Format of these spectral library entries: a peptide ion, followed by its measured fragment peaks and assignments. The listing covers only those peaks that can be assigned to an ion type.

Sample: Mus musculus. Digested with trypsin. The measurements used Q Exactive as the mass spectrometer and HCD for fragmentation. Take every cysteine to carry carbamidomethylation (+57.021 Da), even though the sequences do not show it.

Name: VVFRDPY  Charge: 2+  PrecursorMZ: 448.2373
120.0813	8	imm F
136.0760	5	imm Y
171.1497	43	a2
199.1444	9	b2
213.0878	1	internal DP
279.1353	10	y2
304.1775	4	internal FR
394.1630	4	y3
419.2050	19	internal FRD
518.2730	6	internal VFRD
550.2659	6	y4
617.3454	4	b5
697.3325	100	y5
796.4003	23	y6
Conf.: good, 95%

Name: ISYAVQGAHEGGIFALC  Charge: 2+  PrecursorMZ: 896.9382
120.0814	23	imm F
133.0433	9	imm C(cam)
136.0762	26	imm Y
173.1292	5	a2
179.0491	100	y1
183.1132	12	b2-H2O
200.1403	9	internal VQ-CO
201.1237	10	b2
219.1131	11	internal FA
228.1351	9	internal VQ
251.1035	4	internal SY
292.1331	71	y2
322.1395	13	internal SYA
332.1980	4	internal IFA
346.1769	10	b3-H2O
363.1707	9	y3
421.2091	12	internal SYAV
435.2232	7	b4
510.2408	9	y4
585.7863	4	b12^2+
642.3234	10	b13^2+
840.3976	10	y16^2+
927.4698	8	b9
1003.4788	4	y9
1056.5087	16	b10
1113.5314	5	b11
1131.5212	4	y11
1170.5558	39	b12
1241.5635	8	y12-H2O
1242.5750	8	y12-NH3
1283.6384	43	b13
1358.6599	4	y13
1430.7192	23	b14
1501.7450	38	b15
1614.8403	8	b16
Conf.: firm, 99%

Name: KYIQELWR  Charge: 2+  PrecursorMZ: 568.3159
136.0757	56	imm Y
159.0915	7	imm W
175.1191	26	y1
292.1644	5	b2
361.1979	5	y2
405.2497	4	b3
474.2851	16	y3
559.8030	15	precursor-NH3^2+
603.3263	12	y4
713.3713	5	y5-H2O
731.3873	51	y5
844.4660	92	y6
1007.5286	100	y7
Conf.: firm, 99%

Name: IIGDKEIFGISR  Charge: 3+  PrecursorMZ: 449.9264
120.0815	15	imm F
143.1184	3	internal IG-CO
158.0931	3	y1-NH3
171.1136	2	internal IG
175.1196	11	y1
199.1814	72	a2
205.0980	3	internal FG
227.1761	10	b2
240.1348	5	internal KE-H2O
244.1296	7	internal DK
245.1256	7	y2-NH3
258.1460	3	internal KE
262.1523	14	y2
286.1406	3	internal IGD
290.1671	3	y5^2+
301.1516	11	internal GDK
318.1827	2	internal IFG
355.1637	2	internal DKE-H2O
371.2310	3	internal KEI
373.1746	2	internal DKE
375.2370	6	y3
415.2339	3	y4-NH3
430.1951	28	internal GDKE
432.2587	70	y4
466.7666	5	y8-NH3^2+
475.2795	22	y8^2+
532.7902	5	y9^2+
552.2971	9	y10-H2O^2+
561.3043	50	y10^2+
579.3276	100	y5
617.8463	33	y11^2+
628.3710	3	a6
638.3527	4	b6-H2O
656.3651	13	b6
692.4122	83	y6
769.4521	4	b7
803.4449	11	y7-H2O
821.4556	80	y7
949.5483	6	y8
Conf.: firm, 99%